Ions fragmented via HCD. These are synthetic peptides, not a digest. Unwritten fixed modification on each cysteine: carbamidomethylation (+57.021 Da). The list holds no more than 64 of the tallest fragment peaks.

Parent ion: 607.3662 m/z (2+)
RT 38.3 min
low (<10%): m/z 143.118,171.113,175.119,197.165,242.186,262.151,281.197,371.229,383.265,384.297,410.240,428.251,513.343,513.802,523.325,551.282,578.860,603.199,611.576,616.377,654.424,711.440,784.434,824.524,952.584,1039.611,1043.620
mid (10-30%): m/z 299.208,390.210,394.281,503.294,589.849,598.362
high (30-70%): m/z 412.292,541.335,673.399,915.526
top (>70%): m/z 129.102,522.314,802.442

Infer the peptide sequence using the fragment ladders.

With a charge of 2+, the precursor at m/z 607.3662 amounts to 1212.718 Da as a neutral molecule.

Start at 19.018 (water plus a proton) and follow the y series from the C-terminus:
y1 175.119: +156.101 = R
y2 262.151: +87.032 = S
y3 390.210: +128.059 = Q
y4 503.294: +113.084 = L/I
y5 616.377: +113.083 = L/I
y6 673.399: +57.022 = G
y7 802.442: +129.043 = E
y8 915.526: +113.084 = L/I
y9 1043.620: +128.094 = K
Difference between MH+ and the last y ion: 170.11 = possibly A + V, or G + L/I

The b-ion series, read from the N-terminus, with a start of 1.007 (one proton):
b2 171.113: +170.106 = possibly A + V, or G + L/I
b3 299.208: +128.095 = K
b4 412.292: +113.084 = L/I
b5 541.335: +129.043 = E
b6 598.362: +57.027 = G
b7 711.440: +113.078 = L/I
b8 824.524: +113.084 = L/I
b9 952.584: +128.060 = Q
b10 1039.611: +87.027 = S
Remaining mass between the last b ion and MH+ - H2O: 156.10 = R

The steps fix (170.106 Da)KLEGLLQSR, where a mass stands for residues that they leave open. Each L may be isoleucine.

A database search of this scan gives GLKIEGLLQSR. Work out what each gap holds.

Gap 170.106 -> GL (170.106)
Its calculated mass is 1212.719 Da, and the precursor gives 1212.718.

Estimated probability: 99%
Fragment ions: a2 (143.118); b2 (171.113); y1 (175.119); LK internal (242.186); y2 (262.151); b3-H2O (281.197); b3 (299.208); KIE internal (371.229); a4 (384.297); y3 (390.210); b4-H2O (394.281); b4 (412.292); KIEG internal (428.251); y4 (503.294); a5 (513.343); y9-NH3 2+ (513.802); y9 2+ (522.314); b5-H2O (523.325); b5 (541.335); y10 2+ (578.860); b6 (598.362); y5 (616.377); y6 (673.399); b7 (711.440); y7-H2O (784.434); y7 (802.442); b8 (824.524); y8 (915.526); b9 (952.584); b10 (1039.611); y9 (1043.620)